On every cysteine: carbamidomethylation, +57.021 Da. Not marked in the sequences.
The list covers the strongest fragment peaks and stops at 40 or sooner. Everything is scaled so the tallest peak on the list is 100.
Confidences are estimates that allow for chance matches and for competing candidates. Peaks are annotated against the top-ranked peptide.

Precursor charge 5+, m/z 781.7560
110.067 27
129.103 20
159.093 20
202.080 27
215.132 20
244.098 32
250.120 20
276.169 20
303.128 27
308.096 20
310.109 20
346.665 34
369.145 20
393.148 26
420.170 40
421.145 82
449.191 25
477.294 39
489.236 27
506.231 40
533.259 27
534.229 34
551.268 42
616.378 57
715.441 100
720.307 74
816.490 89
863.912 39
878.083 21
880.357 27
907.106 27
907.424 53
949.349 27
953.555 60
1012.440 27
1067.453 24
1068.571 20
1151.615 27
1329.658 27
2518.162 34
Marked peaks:
y2	276.169
y5	616.378
y6	715.441
y7	816.490
y8	953.555
y9	1068.571
y11	1329.658
y14^2+	863.912
y20	2518.162
y21^3+	878.083
b5	551.268
b7^2+	449.191
y10-H2O	1151.615
b4-H2O	420.170
b4-NH3	421.145
b5-NH3	534.229
b6-NH3	720.307
b7-NH3	880.357
b9-H2O	1067.453
internal-TSN	303.128
immonium W	159.093
ID: QDGHLWCSTTSNYEQDQKYSFCTDHTVLVQTR
How sure: very likely, 90%
Also possible: none
Theoretical neutral mass: 3903.7217 Da
Intensity explained: 62%
Bonds covered: 12 of 31
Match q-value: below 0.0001

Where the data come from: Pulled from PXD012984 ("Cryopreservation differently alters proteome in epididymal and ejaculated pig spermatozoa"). This one is from Sus scrofa domesticus. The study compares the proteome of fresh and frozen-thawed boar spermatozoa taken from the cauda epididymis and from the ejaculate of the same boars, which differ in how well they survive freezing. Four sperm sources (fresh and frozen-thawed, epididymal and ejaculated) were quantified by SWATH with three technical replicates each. The sample: material: spermatozoa. Enzyme: trypsin. Mass spectrometer used: TripleTOF 5600.